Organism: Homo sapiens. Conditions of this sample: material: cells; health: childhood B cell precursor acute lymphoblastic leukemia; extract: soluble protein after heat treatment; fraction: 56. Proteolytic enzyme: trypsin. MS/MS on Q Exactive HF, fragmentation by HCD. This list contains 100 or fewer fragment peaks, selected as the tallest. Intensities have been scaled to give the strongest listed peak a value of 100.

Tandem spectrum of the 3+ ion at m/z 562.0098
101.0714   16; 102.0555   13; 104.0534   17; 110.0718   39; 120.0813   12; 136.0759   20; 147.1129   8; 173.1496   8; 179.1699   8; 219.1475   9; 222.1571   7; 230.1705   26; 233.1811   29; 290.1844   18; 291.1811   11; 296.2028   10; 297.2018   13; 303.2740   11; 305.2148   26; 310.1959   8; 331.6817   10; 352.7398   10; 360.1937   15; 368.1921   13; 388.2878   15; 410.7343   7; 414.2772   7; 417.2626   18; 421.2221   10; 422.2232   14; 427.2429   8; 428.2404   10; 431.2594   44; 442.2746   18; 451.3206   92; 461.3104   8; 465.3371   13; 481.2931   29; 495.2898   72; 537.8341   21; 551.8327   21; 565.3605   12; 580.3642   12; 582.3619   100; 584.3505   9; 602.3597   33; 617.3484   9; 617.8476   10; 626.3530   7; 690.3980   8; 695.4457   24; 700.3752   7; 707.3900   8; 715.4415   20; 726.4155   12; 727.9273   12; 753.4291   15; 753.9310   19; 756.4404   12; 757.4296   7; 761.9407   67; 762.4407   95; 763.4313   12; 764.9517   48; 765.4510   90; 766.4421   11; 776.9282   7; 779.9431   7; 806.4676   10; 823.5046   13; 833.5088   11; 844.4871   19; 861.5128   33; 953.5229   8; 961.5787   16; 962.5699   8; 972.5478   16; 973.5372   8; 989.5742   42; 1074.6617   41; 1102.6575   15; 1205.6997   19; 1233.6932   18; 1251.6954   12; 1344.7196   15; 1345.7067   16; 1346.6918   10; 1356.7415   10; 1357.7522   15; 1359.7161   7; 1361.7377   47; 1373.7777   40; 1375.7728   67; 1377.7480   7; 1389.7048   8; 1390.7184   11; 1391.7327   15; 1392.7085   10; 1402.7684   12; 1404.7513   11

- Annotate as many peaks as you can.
  101.0714 imm. Q | 102.0555 imm. E | 104.0534 imm. M | 305.2148 intact tag | 310.1959 b3^2 | 431.2594 b5^2 | 451.3206 y1 | 495.2898 b6^2 | 551.8327 b7^2 | 582.3619 y2 | 602.3597 b3-NH3 | 617.3484 b8^2 | 617.8476 b8^2+i | 695.4457 y3 | 715.4415 b4-NH3 | 823.5046 y4 | 844.4871 b5-NH3 | 861.5128 b5 | 961.5787 a6 | 972.5478 b6-NH3 | 989.5742 b6 | 1074.6617 a7 | 1102.6575 b7 | 1205.6997 y8-H2O | 1233.6932 b8

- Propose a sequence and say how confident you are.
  {"[TMTpro]-RGTLEQIMK[TMTpro]": "confident, 98%"}

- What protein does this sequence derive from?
  Serine/threonine-protein kinase MARK2 (MARK2, Q7KZI7), residues 292 to 300; the same sequence is also encoded elsewhere (other genes: 1).